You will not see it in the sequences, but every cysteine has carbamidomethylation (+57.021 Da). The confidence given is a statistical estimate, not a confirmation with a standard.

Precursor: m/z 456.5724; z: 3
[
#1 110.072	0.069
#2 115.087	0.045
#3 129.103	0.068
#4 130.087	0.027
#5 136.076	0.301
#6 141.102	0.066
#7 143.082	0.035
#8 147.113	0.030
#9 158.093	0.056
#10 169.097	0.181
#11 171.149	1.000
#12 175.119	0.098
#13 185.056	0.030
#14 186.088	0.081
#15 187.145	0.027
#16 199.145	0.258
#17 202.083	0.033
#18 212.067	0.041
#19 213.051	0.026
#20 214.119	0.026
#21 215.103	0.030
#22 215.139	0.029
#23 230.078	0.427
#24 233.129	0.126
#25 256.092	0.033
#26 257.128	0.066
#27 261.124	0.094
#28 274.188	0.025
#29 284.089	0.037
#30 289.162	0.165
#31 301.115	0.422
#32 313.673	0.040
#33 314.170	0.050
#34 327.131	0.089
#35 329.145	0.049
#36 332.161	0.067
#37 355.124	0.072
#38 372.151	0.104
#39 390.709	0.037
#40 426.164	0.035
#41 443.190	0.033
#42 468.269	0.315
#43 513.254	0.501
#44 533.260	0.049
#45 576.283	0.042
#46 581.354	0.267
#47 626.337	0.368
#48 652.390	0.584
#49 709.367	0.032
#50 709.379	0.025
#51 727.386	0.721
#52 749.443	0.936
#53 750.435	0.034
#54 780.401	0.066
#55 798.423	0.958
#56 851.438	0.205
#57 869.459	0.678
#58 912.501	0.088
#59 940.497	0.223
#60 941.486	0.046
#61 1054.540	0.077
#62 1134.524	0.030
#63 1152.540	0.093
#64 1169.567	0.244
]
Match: VVDNAAATLSHGGR
Certainty: 0.99
Competing matches: none in contention
Formula: C56H94N20O20; Matched intensity: 64%; Bonds covered: 10 of 13; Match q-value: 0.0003; Observed mass: 1366.695 Da; Stretches of unproven order: S10-H11
Peak assignments:
[
#1 110.072	0.069 [H immonium]
#2 115.087	0.045 [AA-CO internal]
#3 129.103	0.068 [unassigned]
#4 130.087	0.027 [unassigned]
#5 136.076	0.301 [unassigned]
#6 141.102	0.066 [unassigned]
#7 143.082	0.035 [AA internal]
#8 147.113	0.030 [unassigned]
#9 158.093	0.056 [y1-NH3]
#10 169.097	0.181 [unassigned]
#11 171.149	1.000 [a2]
#12 175.119	0.098 [y1]
#13 185.056	0.030 [unassigned]
#14 186.088	0.081 [NA internal]
#15 187.145	0.027 [TL-CO internal]
#16 199.145	0.258 [b2]
#17 202.083	0.033 [DN-CO internal]
#18 212.067	0.041 [unassigned]
#19 213.051	0.026 [unassigned]
#20 214.119	0.026 [AAA internal]
#21 215.103	0.030 [VD internal]
#22 215.139	0.029 [TL internal]
#23 230.078	0.427 [DN internal]
#24 233.129	0.126 [unassigned]
#25 256.092	0.033 [unassigned]
#26 257.128	0.066 [y5++]
#27 261.124	0.094 [unassigned]
#28 274.188	0.025 [unassigned]
#29 284.089	0.037 [unassigned]
#30 289.162	0.165 [y3]
#31 301.115	0.422 [DNA internal]
#32 313.673	0.040 [y6++]
#33 314.170	0.050 [b3]
#34 327.131	0.089 [unassigned]
#35 329.145	0.049 [VDN internal]
#36 332.161	0.067 [unassigned]
#37 355.124	0.072 [unassigned]
#38 372.151	0.104 [DNAA internal]
#39 390.709	0.037 [y8-H2O++]
#40 426.164	0.035 [unassigned]
#41 443.190	0.033 [unassigned]
#42 468.269	0.315 [unassigned]
#43 513.254	0.501 [y5]
#44 533.260	0.049 [unassigned]
#45 576.283	0.042 [y12-H2O++]
#46 581.354	0.267 [unassigned]
#47 626.337	0.368 [y6]
#48 652.390	0.584 [unassigned]
#49 709.367	0.032 [unassigned]
#50 709.379	0.025 [y7-H2O]
#51 727.386	0.721 [y7]
#52 749.443	0.936 [unassigned]
#53 750.435	0.034 [unassigned]
#54 780.401	0.066 [unassigned]
#55 798.423	0.958 [y8]
#56 851.438	0.205 [unassigned]
#57 869.459	0.678 [y9]
#58 912.501	0.088 [unassigned]
#59 940.497	0.223 [y10]
#60 941.486	0.046 [unassigned]
#61 1054.540	0.077 [y11]
#62 1134.524	0.030 [unassigned]
#63 1152.540	0.093 [y12-NH3]
#64 1169.567	0.244 [y12]
]

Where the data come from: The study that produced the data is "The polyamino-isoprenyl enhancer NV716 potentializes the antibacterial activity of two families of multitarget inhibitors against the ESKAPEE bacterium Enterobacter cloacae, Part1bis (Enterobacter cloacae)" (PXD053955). The sample derives from Enterobacter cloacae. Experimental condition: strain: ATCC 23355; material: cell lysate; extract: streptavidin enrichment of click-labelled proteins. The peptides result from digestion with trypsin. Spectrometer: Q Exactive Plus. Charge deconvolution was applied to those fragments whose charge was readable.